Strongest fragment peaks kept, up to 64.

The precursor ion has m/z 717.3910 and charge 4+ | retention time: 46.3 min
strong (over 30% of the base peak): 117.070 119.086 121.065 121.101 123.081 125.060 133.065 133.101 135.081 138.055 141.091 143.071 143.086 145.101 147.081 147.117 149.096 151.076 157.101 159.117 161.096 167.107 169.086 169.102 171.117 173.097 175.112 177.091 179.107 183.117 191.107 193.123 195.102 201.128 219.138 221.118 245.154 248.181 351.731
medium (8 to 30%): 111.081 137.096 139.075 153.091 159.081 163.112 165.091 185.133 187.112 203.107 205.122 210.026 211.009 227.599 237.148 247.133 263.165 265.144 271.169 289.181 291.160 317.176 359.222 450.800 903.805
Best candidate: [+229.1629]-K[+229.1629]DVVIQDDDVEC[+57.0215]TMVEK[+229.1629]R
Assignment confidence: 60%
Measured neutral mass: 2865.535 Da
What each peak is: b2^2+ 351.731 | b4^2+ 450.800

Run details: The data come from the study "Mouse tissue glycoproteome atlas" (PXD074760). Taxon: Mus musculus. Experimental condition: strain: C57BL/6N; material: small intestine; extract: glycopeptide enriched (ZIC-HILIC); sex: 5 male and 5 female mice plus pooled reference in one TMT set. Enzyme used for proteolysis: trypsin. Acquisition: HCD on Orbitrap Exploris 240.